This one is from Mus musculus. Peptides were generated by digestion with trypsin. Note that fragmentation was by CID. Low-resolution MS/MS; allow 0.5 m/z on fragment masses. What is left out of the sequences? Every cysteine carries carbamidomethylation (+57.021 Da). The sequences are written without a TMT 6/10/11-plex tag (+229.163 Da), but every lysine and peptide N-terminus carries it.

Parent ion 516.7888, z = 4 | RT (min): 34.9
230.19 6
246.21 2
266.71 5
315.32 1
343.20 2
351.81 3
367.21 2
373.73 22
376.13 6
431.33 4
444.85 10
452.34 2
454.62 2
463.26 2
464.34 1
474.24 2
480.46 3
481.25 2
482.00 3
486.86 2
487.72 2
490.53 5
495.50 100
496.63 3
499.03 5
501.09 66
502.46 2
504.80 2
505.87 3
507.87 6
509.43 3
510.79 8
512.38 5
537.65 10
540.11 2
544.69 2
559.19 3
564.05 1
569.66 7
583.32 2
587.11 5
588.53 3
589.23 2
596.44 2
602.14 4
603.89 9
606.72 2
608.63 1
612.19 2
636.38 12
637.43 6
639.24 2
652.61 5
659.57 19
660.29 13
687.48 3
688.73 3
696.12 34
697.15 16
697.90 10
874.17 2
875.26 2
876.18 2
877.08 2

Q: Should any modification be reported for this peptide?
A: The answer is no.

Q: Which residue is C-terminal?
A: Residue: lysine (K).

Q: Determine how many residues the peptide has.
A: A total of 11 residues.

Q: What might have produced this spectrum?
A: KWDADEDVDRK (0.99)

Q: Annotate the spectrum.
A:
- y4^2, 373.73
- b3^2, 444.85
- y6^2, 495.50
- b5^2, 537.65
- b7^2, 659.57

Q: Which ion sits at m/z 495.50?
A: The signal at m/z 495.50 corresponds to y6^2, namely the last 6 residues (EDVDRK), charge 2+.

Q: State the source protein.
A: Glucose-induced degradation protein 4 homolog (Gid4, Q9CPY6), residues 107 to 117.